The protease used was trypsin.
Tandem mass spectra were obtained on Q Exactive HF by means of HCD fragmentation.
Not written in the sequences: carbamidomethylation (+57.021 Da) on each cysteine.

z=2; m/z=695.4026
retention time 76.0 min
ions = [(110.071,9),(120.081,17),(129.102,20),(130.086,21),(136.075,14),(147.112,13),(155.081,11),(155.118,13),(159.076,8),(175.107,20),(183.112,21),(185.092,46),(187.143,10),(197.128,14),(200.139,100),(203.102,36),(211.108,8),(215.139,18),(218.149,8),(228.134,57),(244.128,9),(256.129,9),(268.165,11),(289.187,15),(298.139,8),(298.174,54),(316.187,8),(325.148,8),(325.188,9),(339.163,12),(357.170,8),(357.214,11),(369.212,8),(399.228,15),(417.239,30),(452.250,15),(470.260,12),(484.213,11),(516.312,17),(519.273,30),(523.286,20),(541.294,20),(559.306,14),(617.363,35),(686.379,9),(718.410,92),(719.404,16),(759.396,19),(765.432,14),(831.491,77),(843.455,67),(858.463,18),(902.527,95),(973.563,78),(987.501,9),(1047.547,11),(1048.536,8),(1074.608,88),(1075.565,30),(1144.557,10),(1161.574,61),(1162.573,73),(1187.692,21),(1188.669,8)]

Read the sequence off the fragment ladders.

The 2+ precursor ion, m/z 695.4026, has neutral mass 1388.791 Da.

The y series goes from the C-terminus, and its starting value is water plus a proton (19.018):
y1 147.112: +128.094 = K
y2 218.149: +71.037 = A
y3 289.187: +71.038 = A
y5 516.312: +227.125 = tentatively A + R, or L/I + N, or Q + V, order unknown
y6 617.363: +101.051 = T
y7 718.410: +101.047 = T
y8 831.491: +113.081 = L/I
y9 902.527: +71.036 = A
y11 1074.608: +172.081 = tentatively A + T, order unknown
y12 1187.692: +113.084 = L/I
The last y ion falls 202.11 short of MH+, which corresponds to possibly T + T

b series, N-terminal residue first, counted from a proton (1.007):
b2 203.102: +202.095 = tentatively A + M, or T + T, order unknown
b3 316.187: +113.085 = L/I
b4 417.239: +101.052 = T
b6 559.306: +142.067 = possibly A + A
b 973.563: +414.257 = an unresolved gap

Given the precursor mass, the b ion at 417.239 and the y ion at 902.527 break bonds that are 71.04 apart: A
Given the precursor mass, the b ion at 973.563 and the y ion at 516.312 break bonds that are 99.07 apart: V
Given the precursor mass, the b ion at 973.563 and the y ion at 289.187 break bonds that are 128.06 apart: Q

Together the steps give [gap 202.095]LTAALTTVQAAK, with each open stretch written as its mass. Mass does not tell L from I, so L stands for either.

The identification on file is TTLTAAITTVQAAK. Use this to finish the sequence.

202.095 Da is TT, whose residues add up to 202.095.
The whole peptide comes to 1388.787 Da, against 1388.791 measured.

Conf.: 99%
Fragment matches:
* 129.102 = y1-H2O
* 130.086 = y1-NH3
* 147.112 = y1
* 175.107 = a2
* 185.092 = b2-H2O
* 187.143 = int TL-CO
* 197.128 = int TL-H2O
* 200.139 = y2-H2O
* 203.102 = b2
* 215.139 = int TL
* 218.149 = y2
* 228.134 = int VQ
* 244.128 = int TAA
* 289.187 = y3
* 298.174 = b3-H2O
* 316.187 = b3
* 357.214 = int LTAA
* 399.228 = b4-H2O
* 417.239 = b4
* 470.260 = b5-H2O
* 516.312 = y5
* 541.294 = b6-H2O
* 559.306 = b6
* 617.363 = y6
* 718.410 = y7
* 831.491 = y8
* 902.527 = y9
* 973.563 = b10
* 1074.608 = y11
* 1187.692 = y12